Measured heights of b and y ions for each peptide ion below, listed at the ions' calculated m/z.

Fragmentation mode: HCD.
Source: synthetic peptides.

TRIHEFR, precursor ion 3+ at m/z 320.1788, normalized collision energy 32
175.119,43.0 <y1>
254.653,13.0 <b4++>
258.156,74.0 <b2>
294.648,33.0 <y4++>
319.174,6.0 <b5++>
322.187,100.0 <y2>
351.190,3.0 <y5++>
371.240,19.0 <b3>
429.241,8.0 <y6++>
451.230,81.0 <y3>
508.299,18.0 <b4>
588.289,12.0 <y4>
701.373,3.0 <y5>

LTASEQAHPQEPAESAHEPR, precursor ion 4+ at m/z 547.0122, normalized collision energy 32
175.119,3.0 <y1>
215.139,36.0 <b2>
269.640,15.0 <y4++>
272.172,51.0 <y2>
305.159,5.0 <y5++>
348.675,12.0 <y6++>
401.214,10.0 <y3>
413.196,6.0 <y7++>
448.715,2.0 <y8++>
449.881,6.0 <y12+++>
495.567,4.0 <y13+++>
497.241,36.0 <y9++>
519.246,3.0 <y14+++>
538.273,28.0 <y4>
561.762,3.0 <y10++>
561.933,5.0 <y15+++>
604.947,12.0 <y16+++>
609.310,13.0 <y5>
625.792,3.0 <y11++>
633.958,60.0 <y17+++>
657.637,100.0 <y18+++>
674.318,72.0 <y12++>
691.319,26.0 <y19+++>
696.342,30.0 <y6>
742.847,18.0 <y13++>
778.366,13.0 <y14++>
825.385,20.0 <y7>
842.395,10.0 <y15++>
896.422,8.0 <y8>
906.917,13.0 <y16++>
950.433,44.0 <y17++>
985.951,4.0 <y18++>
993.475,27.0 <y9>
1122.517,6.0 <y10>
1347.629,11.0 <y12>

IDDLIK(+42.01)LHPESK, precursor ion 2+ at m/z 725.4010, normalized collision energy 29
147.113,7.0 <y1>
229.118,18.0 <b2>
234.145,25.0 <y2>
344.145,87.0 <b3>
363.187,5.0 <y3>
440.748,3.0 <y7++>
457.229,50.0 <b4>
460.240,91.0 <y4>
497.290,15.0 <y8++>
553.832,16.0 <y9++>
570.313,9.0 <b5>
597.299,42.0 <y5>
611.346,29.0 <y10++>
668.859,23.0 <y11++>
710.383,39.0 <y6>
740.419,19.0 <b6>
853.503,8.0 <b7>
880.489,100.0 <y7>
990.562,25.0 <b8>
993.573,65.0 <y8>
1106.657,11.0 <y9>
1221.684,21.0 <y10>
1336.711,15.0 <y11>

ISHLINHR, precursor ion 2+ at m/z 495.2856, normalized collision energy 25
175.119,7.0 <y1>
201.123,3.0 <b2>
312.178,4.0 <y2>
338.182,23.0 <b3>
395.228,100.0 <y6++>
426.221,14.0 <y3>
438.744,59.0 <y7++>
451.266,15.0 <b4>
539.305,40.0 <y4>
564.350,5.0 <b5>
652.389,40.0 <y5>
678.393,1.0 <b6>
789.448,10.0 <y6>
815.452,5.0 <b7>
876.480,4.0 <y7>

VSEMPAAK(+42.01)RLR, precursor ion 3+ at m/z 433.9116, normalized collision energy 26
175.119,1.0 <y1>
187.108,5.0 <b2>
316.150,1.0 <b3>
427.272,24.0 <y7++>
492.792,19.0 <y8++>
557.313,45.0 <y9++>
600.830,100.0 <y10++>

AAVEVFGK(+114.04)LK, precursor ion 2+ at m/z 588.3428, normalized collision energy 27
143.081,13.0 <b2>
147.113,5.0 <y1>
242.150,24.0 <b3>
260.197,6.0 <y2>
353.716,1.0 <y5++>
371.193,39.0 <b4>
403.250,2.0 <y6++>
467.771,3.0 <y7++>
470.261,16.0 <b5>
502.335,6.0 <y3>
517.306,22.0 <y8++>
552.824,4.0 <y9++>
559.356,46.0 <y4>
617.329,5.0 <b6>
706.425,100.0 <y5>
805.493,72.0 <y6>
934.536,76.0 <y7>
1029.573,3.0 <b9>
1033.604,16.0 <y8>

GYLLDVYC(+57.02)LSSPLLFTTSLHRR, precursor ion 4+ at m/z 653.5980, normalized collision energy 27
175.119,11.0 <y1>
221.092,13.0 <b2>
334.176,20.0 <b3>
447.260,3.0 <b4>
447.598,16.0 <y11+++>
476.609,4.0 <y12+++>
509.283,7.0 <y8++>
562.287,5.0 <b5>
565.825,9.0 <y9++>
596.658,4.0 <y15+++>
622.367,5.0 <y10++>
651.012,7.0 <y16+++>
661.356,7.0 <b6>
670.893,51.0 <y11++>
714.410,34.0 <y12++>
722.377,8.0 <y18+++>
757.926,100.0 <y13++>
760.072,3.0 <y19+++>
814.468,53.0 <y14++>
824.419,7.0 <b7>
894.483,43.0 <y15++>
976.015,19.0 <y16++>
984.450,6.0 <b8>
1083.062,4.0 <y18++>
1097.534,3.0 <b9>

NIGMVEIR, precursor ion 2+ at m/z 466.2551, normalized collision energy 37
175.119,21.0 <y1>
228.134,14.0 <b2>
285.156,4.0 <b3>
288.203,37.0 <y2>
417.246,9.0 <y3>
516.314,12.0 <y4>
647.354,9.0 <y5>
704.376,100.0 <y6>
817.460,1.0 <y7>